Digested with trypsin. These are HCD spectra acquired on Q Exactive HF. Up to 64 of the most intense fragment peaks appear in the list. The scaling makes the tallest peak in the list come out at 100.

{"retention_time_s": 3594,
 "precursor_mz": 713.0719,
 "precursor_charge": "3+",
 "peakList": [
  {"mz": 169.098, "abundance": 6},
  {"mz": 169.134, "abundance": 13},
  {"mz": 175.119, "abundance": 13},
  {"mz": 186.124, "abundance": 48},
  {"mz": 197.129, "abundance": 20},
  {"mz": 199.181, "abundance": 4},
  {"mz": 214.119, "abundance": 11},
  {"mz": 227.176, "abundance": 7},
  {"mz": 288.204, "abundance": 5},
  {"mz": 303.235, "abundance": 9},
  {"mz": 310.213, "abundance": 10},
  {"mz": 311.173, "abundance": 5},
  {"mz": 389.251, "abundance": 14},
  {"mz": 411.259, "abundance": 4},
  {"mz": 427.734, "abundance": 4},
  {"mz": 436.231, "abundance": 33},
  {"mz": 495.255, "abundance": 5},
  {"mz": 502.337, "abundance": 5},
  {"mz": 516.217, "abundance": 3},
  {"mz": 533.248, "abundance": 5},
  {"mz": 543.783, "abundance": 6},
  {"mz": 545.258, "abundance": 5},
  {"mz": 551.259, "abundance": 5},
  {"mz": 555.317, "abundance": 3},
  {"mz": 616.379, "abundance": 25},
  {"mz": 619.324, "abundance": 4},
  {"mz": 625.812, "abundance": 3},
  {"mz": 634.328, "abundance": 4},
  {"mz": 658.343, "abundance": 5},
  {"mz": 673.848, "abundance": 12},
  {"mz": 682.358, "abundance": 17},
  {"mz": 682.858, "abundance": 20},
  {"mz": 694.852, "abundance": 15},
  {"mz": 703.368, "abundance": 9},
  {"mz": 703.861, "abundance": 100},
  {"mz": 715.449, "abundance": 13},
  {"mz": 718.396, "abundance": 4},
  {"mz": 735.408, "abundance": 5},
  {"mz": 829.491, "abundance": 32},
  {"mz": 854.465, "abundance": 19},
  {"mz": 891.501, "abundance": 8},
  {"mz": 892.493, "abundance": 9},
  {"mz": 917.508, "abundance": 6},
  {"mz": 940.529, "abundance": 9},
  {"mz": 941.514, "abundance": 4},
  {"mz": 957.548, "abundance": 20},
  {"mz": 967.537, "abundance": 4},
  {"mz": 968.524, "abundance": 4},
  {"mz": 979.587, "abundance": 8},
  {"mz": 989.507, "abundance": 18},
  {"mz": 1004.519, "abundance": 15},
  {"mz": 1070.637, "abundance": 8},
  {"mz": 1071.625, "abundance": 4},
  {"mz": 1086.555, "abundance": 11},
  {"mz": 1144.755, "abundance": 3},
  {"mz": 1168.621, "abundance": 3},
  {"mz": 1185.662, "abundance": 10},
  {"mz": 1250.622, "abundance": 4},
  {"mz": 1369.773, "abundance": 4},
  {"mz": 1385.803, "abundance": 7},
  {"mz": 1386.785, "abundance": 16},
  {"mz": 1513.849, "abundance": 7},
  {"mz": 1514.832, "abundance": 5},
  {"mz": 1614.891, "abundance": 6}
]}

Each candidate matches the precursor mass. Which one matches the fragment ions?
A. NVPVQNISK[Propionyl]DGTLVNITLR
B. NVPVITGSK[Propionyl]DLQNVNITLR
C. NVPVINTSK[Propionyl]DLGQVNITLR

Answer B: NVPVITGSK[Propionyl]DLQNVNITLR. Matched b and y ion counts: 8 for A, 15 for B and 9 for C.

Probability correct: 90%
Peak annotations: y1 (175.119); a2 (186.124); b2 (214.119); y2 (288.204); internal PVI (310.213); b3 (311.173); y3 (389.251); internal PVIT (411.259); y4 (502.337); internal PVITGS (555.317); y5 (616.379); b13-NH3++ (703.368); y6 (715.449); y7 (829.491); y8-NH3 (940.529); y8 (957.548); y9 (1070.637); y10 (1185.662); y11 (1369.773); y13 (1513.849); y14 (1614.891)